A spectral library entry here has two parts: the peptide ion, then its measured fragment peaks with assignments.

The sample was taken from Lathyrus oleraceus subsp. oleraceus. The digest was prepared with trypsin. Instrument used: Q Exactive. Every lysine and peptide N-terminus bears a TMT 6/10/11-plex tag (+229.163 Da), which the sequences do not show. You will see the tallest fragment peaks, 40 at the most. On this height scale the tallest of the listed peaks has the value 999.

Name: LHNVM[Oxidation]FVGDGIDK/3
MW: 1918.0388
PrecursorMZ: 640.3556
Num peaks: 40
110.072 84 imm H
120.081 131 imm F
173.149 47
186.153 36
230.170 586 cleaved tag
247.197 33
253.251 846
255.250 705
257.258 555
259.272 433
267.117 34
287.192 39
315.259 84 a1
343.254 166 b1
352.251 52
376.275 416 y1
398.258 51
414.291 35
449.269 44
452.318 92 a2
480.313 378 b2
491.302 182 y2
566.360 38 a3
594.355 999 b3
648.416 89
661.408 110 y4
665.430 429 a4
693.425 624 b4
776.462 185 b5-CH4SO
832.365 37
833.456 174 y6
840.459 481 b5
895.534 109
904.350 133
922.363 87
1122.495 35
1123.494 46
1125.500 180
1279.620 328
1279.763 70
How sure: secure, 99%

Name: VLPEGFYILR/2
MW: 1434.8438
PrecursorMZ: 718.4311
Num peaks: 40
110.071 77
120.081 74 imm F
136.076 57 imm Y
175.119 56 y1
230.170 224 cleaved tag
253.248 223
255.255 217
257.262 155
259.267 135
301.244 51 a1
329.238 120 b1
376.276 86
401.284 26 y3
415.281 27
442.323 77 b2
463.308 51
489.361 24
550.341 90
685.431 24
687.396 36
725.440 28 b5
768.441 48 y6
816.445 21
829.554 23
872.506 42 b6
994.536 148 y8
1035.575 62 b7
1054.665 32
1107.622 89 y9
1155.713 39
1206.687 21
1238.747 40
1256.760 65
1277.727 27
1278.734 61
1280.732 137
1370.834 37
1435.851 999 parent
1498.886 172
1611.974 52
How sure: secure, 99%

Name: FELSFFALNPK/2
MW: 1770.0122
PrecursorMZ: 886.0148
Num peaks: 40
110.071 73
120.081 158 imm F
173.150 42
186.153 52
188.160 41
226.119 58
230.170 789 cleaved tag
248.181 106
253.248 999
255.254 866
257.261 686
259.266 440
349.243 133 a1
376.276 212 y1
377.238 212 b1
433.297 42
473.329 705 y2
478.286 137 a2
506.281 496 b2
570.343 33 y3-NH3
587.372 109 y3
591.370 77 a3
619.365 193 b3
635.418 35
637.411 38
678.401 57 a4
688.386 93 b4-H2O
700.454 49 y4
706.397 313 b4
771.493 46 y5
825.471 141 a5
835.455 133 b5-H2O
853.466 261 b5
972.539 106 a6
1000.534 323 b6
1071.572 242 b7
1184.661 71 b8
1291.729 58
1298.695 48 b9
1771.022 57 parent
How sure: secure, 99%

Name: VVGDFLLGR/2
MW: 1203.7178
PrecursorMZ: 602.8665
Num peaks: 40
112.087 74 imm R-NH3
120.081 215 imm F
136.076 95
158.092 143 y1-NH3
175.119 327 y1
215.114 97 y2-NH3
230.170 892 cleaved tag
232.140 80 y2
253.244 999
255.250 839
257.257 619
259.263 471
261.160 69
272.124 88 int VGD
301.244 203 a1
320.124 78 int GDF
328.198 94 y3-NH3
329.238 260 b1
343.254 65
376.275 250
377.238 103
428.307 103 b2
430.286 148
473.329 80
501.323 98
505.318 85
540.301 78
600.355 738 b4
605.377 580 y5
643.310 67
719.430 75 a5
747.424 483 b5
777.425 89 y7
860.509 211 b6
876.494 191 y8
975.564 66
1046.598 79
1047.601 195
1049.604 324
1203.734 696
How sure: secure, 99%